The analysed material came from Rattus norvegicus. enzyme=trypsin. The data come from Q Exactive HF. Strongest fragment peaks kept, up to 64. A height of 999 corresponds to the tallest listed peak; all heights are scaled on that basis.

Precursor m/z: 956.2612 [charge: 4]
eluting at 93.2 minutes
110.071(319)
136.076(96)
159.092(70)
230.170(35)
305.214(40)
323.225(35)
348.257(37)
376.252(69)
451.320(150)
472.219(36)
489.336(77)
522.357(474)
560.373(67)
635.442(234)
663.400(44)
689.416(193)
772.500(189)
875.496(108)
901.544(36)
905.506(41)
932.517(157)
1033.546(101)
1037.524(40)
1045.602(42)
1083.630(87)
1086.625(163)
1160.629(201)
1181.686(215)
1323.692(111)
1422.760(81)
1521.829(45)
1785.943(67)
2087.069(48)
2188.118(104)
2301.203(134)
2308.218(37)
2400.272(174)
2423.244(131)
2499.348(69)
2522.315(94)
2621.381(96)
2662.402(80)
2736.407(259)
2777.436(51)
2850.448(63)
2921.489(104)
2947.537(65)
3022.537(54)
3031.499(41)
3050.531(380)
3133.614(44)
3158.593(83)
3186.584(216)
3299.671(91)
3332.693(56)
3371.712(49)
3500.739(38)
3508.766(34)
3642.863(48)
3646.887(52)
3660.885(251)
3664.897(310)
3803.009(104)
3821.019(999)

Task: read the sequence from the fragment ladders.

The precursor ion at m/z 956.2612 carries charge 4+, so its neutral mass is 3821.016 Da.

y series, reading in from the C-terminus, initial value water plus a proton (19.018):
y1 451.320: +432.302 = K(+304.21)
y2 522.357: +71.037 = A
y3 635.442: +113.085 = L/I
y4 772.500: +137.058 = H
y5 901.544: +129.044 = E
y ion 1086.625: +185.081 = possibly A + N, or G + Q
y ion 1785.943: +699.318 = a gap that this step does not resolve
y ion 2087.069: +301.126 = possibly D + W
y ion 2188.118: +101.049 = T
y ion 2301.203: +113.085 = L/I
y ion 2400.272: +99.069 = V
y ion 2499.348: +99.076 = V
y ion 2662.402: +163.054 = Y
y ion 2777.436: +115.034 = D
y ion 2947.537: +170.101 = possibly A + V, or G + L/I
y ion 3133.614: +186.077 = W
Step from the last y ion to MH+: 688.41 = a gap that this step does not resolve

Start at 1.007 (a proton) and follow the b series from the N-terminus:
b1 376.252: +375.245 = A with the terminal +304.21
b2 489.336: +113.084 = L/I
b3 560.373: +71.037 = A
b4 689.416: +129.043 = E
b5 875.496: +186.080 = W
b6 932.517: +57.021 = G
b7 1045.602: +113.085 = L/I
b8 1160.629: +115.027 = D
b9 1323.692: +163.063 = Y
b10 1422.760: +99.068 = V
b11 1521.829: +99.069 = V
b ion 2308.218: +786.389 = a gap that this step does not resolve
b ion 2423.244: +115.026 = D
b ion 2522.315: +99.071 = V
b ion 2621.381: +99.066 = V
b ion 2736.407: +115.026 = D
b ion 2850.448: +114.041 = a gap consistent with N, or G + G
b ion 2921.489: +71.041 = A
b ion 3050.531: +129.042 = E
b ion 3371.712: +321.181 = a gap that this step does not resolve
Interval from the last b ion to the full peptide (MH+ less H2O): 432.30 = K(+304.21)

Given the precursor mass, the b ion at 2308.218 and the y ion at 1785.943 break bonds that are 271.13 apart: possibly D + R

Reading, N- to C-terminus: [TMTpro]-ALAEWGLDYVVLT(301.126 Da)(271.13 Da)DVVD(114.041 Da)AEHLAK[TMTpro] (unresolved stretches are given as masses). L is written for L/I.

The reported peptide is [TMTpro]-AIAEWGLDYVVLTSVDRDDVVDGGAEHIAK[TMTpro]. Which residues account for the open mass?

301.126 Da is SVD, whose residues add up to 301.127.
271.13 Da is RD, whose residues add up to 271.128.
114.041 Da is GG, whose residues add up to 114.043.
Peptide mass: 3821.013 Da (calculated).

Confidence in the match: secure, 99%
Annotation: imm. H (110.071), imm. Y (136.076), imm. W (159.092), cleaved tag (305.214), a1 (348.257), b1 (376.252), y1 (451.320), int(WGLD) (472.219), b2 (489.336), y2 (522.357), b3 (560.373), y3 (635.442), b4 (689.416), y4 (772.500), b5 (875.496), y5 (901.544), b6 (932.517), b7 (1045.602), y8 (1086.625), b8 (1160.629), b9 (1323.692), b10 (1422.760), b11 (1521.829), y14 (1785.943), y17 (2087.069), y18 (2188.118), y19 (2301.203), b18 (2308.218), y20 (2400.272), b19 (2423.244), y21 (2499.348), b20 (2522.315), b21 (2621.381), y22 (2662.402), b22 (2736.407), y23 (2777.436), b24 (2850.448), b25 (2921.489), y25 (2947.537), a26 (3022.537), b26 (3050.531), y26 (3133.614), b29 (3371.712)